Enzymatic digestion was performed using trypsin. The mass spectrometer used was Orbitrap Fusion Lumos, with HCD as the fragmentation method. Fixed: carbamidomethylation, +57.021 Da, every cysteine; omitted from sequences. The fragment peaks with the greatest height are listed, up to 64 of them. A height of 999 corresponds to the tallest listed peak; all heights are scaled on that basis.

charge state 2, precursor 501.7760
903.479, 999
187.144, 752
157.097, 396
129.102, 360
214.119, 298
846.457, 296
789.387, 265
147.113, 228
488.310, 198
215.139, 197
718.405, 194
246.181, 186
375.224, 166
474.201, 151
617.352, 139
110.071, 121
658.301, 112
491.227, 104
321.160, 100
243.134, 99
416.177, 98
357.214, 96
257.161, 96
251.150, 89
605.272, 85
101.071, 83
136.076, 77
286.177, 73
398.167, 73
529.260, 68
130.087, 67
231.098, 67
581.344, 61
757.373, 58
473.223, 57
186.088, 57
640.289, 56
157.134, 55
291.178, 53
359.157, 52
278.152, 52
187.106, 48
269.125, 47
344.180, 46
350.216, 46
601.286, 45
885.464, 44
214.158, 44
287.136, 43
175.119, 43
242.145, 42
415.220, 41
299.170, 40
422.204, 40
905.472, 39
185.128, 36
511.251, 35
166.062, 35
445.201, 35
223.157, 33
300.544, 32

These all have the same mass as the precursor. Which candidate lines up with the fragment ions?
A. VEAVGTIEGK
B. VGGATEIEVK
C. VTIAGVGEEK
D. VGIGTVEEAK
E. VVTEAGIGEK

Candidate B.

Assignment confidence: 99%
Annotated peaks:
y1 147.113
y2 246.181
y3 375.224
y4 488.310
y5 617.352
y6 718.405
y8 846.457
y9 903.479
b2 157.097
b3 214.119
b8 757.373
y1-NH3 130.087
y3-H2O 357.214
y8-NH3^2 415.220
y9-H2O 885.464
a2 129.102
internal GGA 186.088
internal EI-CO 215.139
internal TE 231.098
internal EI 243.134
internal GGAT 287.136
internal TEI 344.180
internal GATE 359.157
internal TEIE 473.223